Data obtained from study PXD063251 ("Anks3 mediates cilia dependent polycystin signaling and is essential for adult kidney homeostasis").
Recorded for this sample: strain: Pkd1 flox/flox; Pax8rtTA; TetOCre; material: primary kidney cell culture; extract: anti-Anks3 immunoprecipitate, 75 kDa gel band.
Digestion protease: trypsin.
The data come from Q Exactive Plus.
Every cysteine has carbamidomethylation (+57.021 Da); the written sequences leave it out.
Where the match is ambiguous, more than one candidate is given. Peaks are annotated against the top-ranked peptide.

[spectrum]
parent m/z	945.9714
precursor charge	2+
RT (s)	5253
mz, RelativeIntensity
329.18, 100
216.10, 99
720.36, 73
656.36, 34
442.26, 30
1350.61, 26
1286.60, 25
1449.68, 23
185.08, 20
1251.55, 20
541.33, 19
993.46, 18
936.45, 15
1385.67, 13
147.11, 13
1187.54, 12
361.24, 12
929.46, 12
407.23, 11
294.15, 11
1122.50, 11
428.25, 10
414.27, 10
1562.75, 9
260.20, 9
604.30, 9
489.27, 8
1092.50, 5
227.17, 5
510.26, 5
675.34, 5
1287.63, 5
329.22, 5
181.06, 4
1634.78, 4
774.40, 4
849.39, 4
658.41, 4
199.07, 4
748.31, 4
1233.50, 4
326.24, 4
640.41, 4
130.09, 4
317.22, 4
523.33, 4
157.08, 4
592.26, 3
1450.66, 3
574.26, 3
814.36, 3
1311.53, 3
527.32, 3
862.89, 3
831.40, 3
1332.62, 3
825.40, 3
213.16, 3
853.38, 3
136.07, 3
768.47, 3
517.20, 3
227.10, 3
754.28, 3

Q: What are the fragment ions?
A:
y1 147.11
y2 294.15
y3 407.23
y6 720.36
y7 849.39
y8 936.45
y9 993.46
y10 1122.50
y11 1251.55
y12 1350.61
y13 1449.68
y14 1562.75
b2 216.10
b3 329.18
b4 442.26
b5 541.33
b6 640.41
y1-17 130.09
y6-64 656.36
y7-18 831.40
y9-64 929.46
y11-64 1187.54
y12-64 1286.60
y12-18 1332.62
y13-64 1385.67
b2-17 199.07
b5-18 523.33
a4 414.27
internal-IV 213.16
internal-EP 227.10
internal-LI 227.17
internal-LIV 326.24

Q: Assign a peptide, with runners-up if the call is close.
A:
1. SQLIVVEEGSEPSELM[+15.9949]K	0.99

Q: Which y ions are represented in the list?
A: y1, y2, y3, y6, y7, y8, y9, y10, y11, y12, y13 and y14.

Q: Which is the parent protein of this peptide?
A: Scinderin (Scin, Q60604), residues 206 to 222.